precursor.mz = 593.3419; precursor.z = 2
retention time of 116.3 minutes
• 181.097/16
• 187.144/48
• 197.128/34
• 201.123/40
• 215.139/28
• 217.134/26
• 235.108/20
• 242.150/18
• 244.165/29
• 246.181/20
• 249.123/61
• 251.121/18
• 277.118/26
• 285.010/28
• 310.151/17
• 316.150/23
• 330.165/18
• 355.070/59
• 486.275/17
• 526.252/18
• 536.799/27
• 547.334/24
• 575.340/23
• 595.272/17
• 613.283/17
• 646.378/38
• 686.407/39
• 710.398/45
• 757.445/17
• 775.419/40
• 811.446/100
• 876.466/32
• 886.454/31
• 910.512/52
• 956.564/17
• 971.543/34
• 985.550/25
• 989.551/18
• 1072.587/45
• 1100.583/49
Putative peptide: ISDIAPLESLK
Match confidence: confident
PTMs: none
Formula: C53H92N12O18
Theoretical neutral mass: 1184.6653 Da
Precursor mass error: +3.4 ppm
Share of listed intensity explained: 19%
Bond coverage: 5 of 10
Protein match: non-specific serine/threonine protein kinase (CT1526, Q8KC98)
Protein's organism: Chlorobaculum tepidum
Neutral mass: 1184.669 Da
Peaks accounted for:
• 181.097/16 n/a
• 187.144/48 n/a
• 197.128/34 n/a
• 201.123/40 b2
• 215.139/28 n/a
• 217.134/26 n/a
• 235.108/20 n/a
• 242.150/18 n/a
• 244.165/29 n/a
• 246.181/20 n/a
• 249.123/61 n/a
• 251.121/18 n/a
• 277.118/26 n/a
• 285.010/28 n/a
• 310.151/17 n/a
• 316.150/23 b3
• 330.165/18 int LES
• 355.070/59 n/a
• 486.275/17 n/a
• 526.252/18 n/a
• 536.799/27 y10++
• 547.334/24 n/a
• 575.340/23 n/a
• 595.272/17 n/a
• 613.283/17 n/a
• 646.378/38 n/a
• 686.407/39 y6
• 710.398/45 n/a
• 757.445/17 y7
• 775.419/40 n/a
• 811.446/100 n/a
• 876.466/32 n/a
• 886.454/31 n/a
• 910.512/52 n/a
• 956.564/17 n/a
• 971.543/34 n/a
• 985.550/25 y9
• 989.551/18 n/a
• 1072.587/45 y10
• 1100.583/49 n/a

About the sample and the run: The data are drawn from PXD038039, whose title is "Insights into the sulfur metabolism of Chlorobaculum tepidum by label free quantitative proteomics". This sample is of Chlorobaculum tepidum TLS origin. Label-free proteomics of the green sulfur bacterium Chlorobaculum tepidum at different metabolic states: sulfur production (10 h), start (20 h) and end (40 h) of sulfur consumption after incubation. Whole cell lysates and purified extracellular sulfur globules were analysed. The sample: material: whole cell lysate; time: 20 hours post incubation. For digestion, trypsin was used. Method used for fragmentation: HCD.